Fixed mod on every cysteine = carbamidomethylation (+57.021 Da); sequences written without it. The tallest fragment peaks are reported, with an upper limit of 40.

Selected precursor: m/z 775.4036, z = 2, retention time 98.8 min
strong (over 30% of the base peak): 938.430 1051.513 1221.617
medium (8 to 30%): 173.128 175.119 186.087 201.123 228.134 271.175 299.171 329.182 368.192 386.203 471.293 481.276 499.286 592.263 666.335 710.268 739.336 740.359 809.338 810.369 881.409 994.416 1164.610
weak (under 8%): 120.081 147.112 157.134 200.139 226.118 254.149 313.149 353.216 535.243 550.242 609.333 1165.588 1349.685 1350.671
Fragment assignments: 120.081 = Imm-F, 173.128 = a2, 175.119 = y1, 186.087 = int QG, 200.139 = int VQ-CO, 201.123 = b2, 228.134 = int VQ, 299.171 = int QGI, 329.182 = b3, 368.192 = b4-H2O, 386.203 = b4, 471.293 = a5, 481.276 = b5-H2O, 499.286 = b5, 535.243 = y5, 592.263 = y6, 666.335 = y14-H2O++, 739.336 = y7, 810.369 = y8, 881.409 = y9, 938.430 = y10, 1051.513 = y11, 1221.617 = y13, 1349.685 = y14
Interpretation: TVQGIIGAAFGSSGER, 99%
Chemical formula: C66H108N20O23; Calculated mass: 1548.7896 Da; Mass error: +2.0 ppm; Intensity explained: 80%; Backbone bonds with an ion: 11 of 15; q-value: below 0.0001; Source protein: Malonate-semialdehyde dehydrogenase (iolA, A0ABN3Z6U2); Location: 270-285; Protein's organism: Bacillus atrophaeus; Measured neutral mass: 1548.793 Da; Order not shown by the fragments: T1-V2, S12-E15

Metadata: The sample was obtained from Bacillus atrophaeus ATCC 9372. Recorded for this sample: strain: ATCC 9372; material: spores; extract: SDS-PAGE single band, trypsin digest. The proteins were cleaved with trypsin. Acquisition instrument: Q Exactive HF.